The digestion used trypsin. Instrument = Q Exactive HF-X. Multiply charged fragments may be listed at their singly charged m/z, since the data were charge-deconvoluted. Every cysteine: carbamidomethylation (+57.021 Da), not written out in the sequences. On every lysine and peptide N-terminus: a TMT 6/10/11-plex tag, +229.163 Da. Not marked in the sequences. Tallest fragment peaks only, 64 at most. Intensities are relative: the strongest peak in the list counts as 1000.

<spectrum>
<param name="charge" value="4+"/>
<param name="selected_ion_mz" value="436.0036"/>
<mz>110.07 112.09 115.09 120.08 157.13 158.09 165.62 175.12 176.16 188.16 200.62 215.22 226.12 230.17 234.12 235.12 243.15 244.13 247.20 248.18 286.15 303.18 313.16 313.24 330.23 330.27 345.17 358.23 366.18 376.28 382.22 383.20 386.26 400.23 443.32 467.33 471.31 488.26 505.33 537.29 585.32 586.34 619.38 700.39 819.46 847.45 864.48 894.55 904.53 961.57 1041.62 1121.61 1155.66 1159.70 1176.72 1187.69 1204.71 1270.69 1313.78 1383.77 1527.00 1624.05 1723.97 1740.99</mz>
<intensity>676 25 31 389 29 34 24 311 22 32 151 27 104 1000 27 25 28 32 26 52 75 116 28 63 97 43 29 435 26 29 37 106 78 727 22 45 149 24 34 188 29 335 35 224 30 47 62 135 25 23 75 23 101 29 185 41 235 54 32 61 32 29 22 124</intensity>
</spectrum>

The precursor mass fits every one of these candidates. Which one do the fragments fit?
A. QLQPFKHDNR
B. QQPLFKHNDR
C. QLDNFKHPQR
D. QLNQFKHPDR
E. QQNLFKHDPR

Option C: QLDNFKHPQR.

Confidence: almost certain, 99%
Matched peaks:
mz,ion
110.07,Imm-H
112.09,Imm-R-NH3
120.08,Imm-F
158.09,y1-NH3
175.12,y1
200.62,y3(2+)
226.12,int. PQ
230.17,tag ion
235.12,int. HP
286.15,y2-NH3
303.18,y2
330.23,a1
358.23,b1
382.22,y3-H2O
383.20,y3-NH3
400.23,y3
443.32,a2
471.31,b2
505.33,int. FK
537.29,y4
586.34,b3
619.38,int. NFK
700.39,b4
819.46,a5
847.45,b5
894.55,y5
1041.62,y6
1155.66,y7
1176.72,a6
1187.69,b6-NH3
1204.71,b6
1270.69,y8
1383.77,y9
1740.99,precursor